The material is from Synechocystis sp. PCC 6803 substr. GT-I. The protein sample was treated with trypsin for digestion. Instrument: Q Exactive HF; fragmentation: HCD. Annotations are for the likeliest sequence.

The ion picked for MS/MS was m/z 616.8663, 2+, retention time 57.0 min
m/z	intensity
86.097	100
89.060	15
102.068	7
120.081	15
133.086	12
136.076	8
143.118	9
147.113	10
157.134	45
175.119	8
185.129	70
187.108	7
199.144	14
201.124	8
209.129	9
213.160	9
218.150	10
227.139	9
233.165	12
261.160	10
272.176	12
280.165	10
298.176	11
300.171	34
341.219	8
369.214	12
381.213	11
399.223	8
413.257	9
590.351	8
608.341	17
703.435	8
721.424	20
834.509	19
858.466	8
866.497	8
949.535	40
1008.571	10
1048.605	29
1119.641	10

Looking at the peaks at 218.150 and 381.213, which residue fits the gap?
Subtraction gives 163.063, which matches the residue mass of tyrosine (Y) (163.063).

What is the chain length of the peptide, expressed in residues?
11 residues long.

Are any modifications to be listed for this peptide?
No reportable modification.

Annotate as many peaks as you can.
mz,ion
86.097,imm L/I
136.076,imm Y
147.113,y1
157.134,a2
185.129,b2
201.124,y2-NH3
218.150,y2
341.219,int. LLN
381.213,y3
399.223,b4
608.341,y5
721.424,y6
834.509,y7
949.535,y8
1048.605,y9
1119.641,y10

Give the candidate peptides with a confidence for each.
LAVDLLNLYAK
Confidence: confident

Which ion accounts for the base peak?
m/z 86.097 represents imm L/I, namely the immonium ion of leucine or isoleucine.

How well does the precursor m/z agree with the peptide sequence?
The error is +0.3 ppm, given a calculated m/z of 616.8661.

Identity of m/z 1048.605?
The ion at m/z 1048.605 is y9, corresponding to the last 9 residues (VDLLNLYAK), charge 1+.

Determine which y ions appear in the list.
y1, y2, y3, y5, y6, y7, y8, y9 and y10.